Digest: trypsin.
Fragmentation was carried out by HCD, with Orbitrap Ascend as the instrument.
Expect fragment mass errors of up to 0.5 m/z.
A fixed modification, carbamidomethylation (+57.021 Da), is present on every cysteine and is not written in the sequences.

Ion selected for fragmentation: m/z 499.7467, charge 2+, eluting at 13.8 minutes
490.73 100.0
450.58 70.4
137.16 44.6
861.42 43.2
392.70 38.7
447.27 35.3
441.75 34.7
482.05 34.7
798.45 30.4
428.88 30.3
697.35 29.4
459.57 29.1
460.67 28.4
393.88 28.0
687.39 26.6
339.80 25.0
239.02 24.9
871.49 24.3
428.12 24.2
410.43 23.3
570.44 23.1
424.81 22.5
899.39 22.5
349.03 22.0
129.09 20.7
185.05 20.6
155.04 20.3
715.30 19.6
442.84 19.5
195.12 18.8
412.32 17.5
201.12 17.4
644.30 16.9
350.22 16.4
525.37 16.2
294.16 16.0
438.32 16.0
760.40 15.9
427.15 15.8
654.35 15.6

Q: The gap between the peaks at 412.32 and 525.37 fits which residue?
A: The observed gap, 113.05, agrees with the residue mass of leucine or isoleucine (L/I), 113.08.

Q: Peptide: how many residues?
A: The peptide is 8 residues long.

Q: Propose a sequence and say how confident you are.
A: QDTELQEK(+8)
Estimated confidence: 99%

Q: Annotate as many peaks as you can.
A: parent-H2O++ at 490.73; y1-H2O at 137.16; b6-H2O at 697.35; y1 at 155.04; b6 at 715.30; y3 at 412.32; y4 at 525.37; y5 at 654.35

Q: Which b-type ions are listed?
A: b6.